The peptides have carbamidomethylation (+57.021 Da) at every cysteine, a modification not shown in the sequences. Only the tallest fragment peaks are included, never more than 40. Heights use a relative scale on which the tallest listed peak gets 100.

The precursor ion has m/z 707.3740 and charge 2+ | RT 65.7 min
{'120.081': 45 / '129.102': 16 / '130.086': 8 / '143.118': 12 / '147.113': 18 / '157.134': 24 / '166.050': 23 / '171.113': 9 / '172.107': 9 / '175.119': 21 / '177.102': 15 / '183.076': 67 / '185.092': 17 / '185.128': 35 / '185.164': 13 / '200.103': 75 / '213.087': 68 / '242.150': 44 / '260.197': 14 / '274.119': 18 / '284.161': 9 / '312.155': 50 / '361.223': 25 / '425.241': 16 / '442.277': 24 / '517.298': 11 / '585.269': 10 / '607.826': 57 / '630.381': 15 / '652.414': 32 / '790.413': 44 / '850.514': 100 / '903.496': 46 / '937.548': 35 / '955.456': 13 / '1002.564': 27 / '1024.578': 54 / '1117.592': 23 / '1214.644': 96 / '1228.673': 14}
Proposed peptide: AQPDVLCLQELK
ID confidence: high
Formula: C61H104N16O20S | Error: +0.1 ppm | Source protein: Exodeoxyribonuclease III (BHS09_25950, A0AAE6G365) | Position in protein: 25-36 | Species: Myxococcus xanthus | Neutral mass: 1412.733 Da | Order not shown by the fragments: A1-Q2, Q9-E10
Peak assignments: 147.113 y1 | 260.197 y2 | 517.298 y4 | 630.381 y5 | 790.413 y6 | 903.496 y7 | 1002.564 y8 | 1117.592 y9 | 1214.644 y10 | 607.826 y10^2+ | 200.103 b2 | 129.102 y1-H2O | 130.086 y1-NH3 | 183.076 b2-NH3 | 172.107 a2 | 185.092 internal PD-CO | 213.087 internal PD | 242.150 internal LQ | 312.155 internal PDV | 425.241 internal PDVL | 585.269 internal PDVLC

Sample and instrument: Origin (species): Myxococcus xanthus DK 1622. Conditions of this sample: strain: DK1622 derivative. Enzymatic digestion was performed using trypsin. The instrument in this experiment was Q Exactive.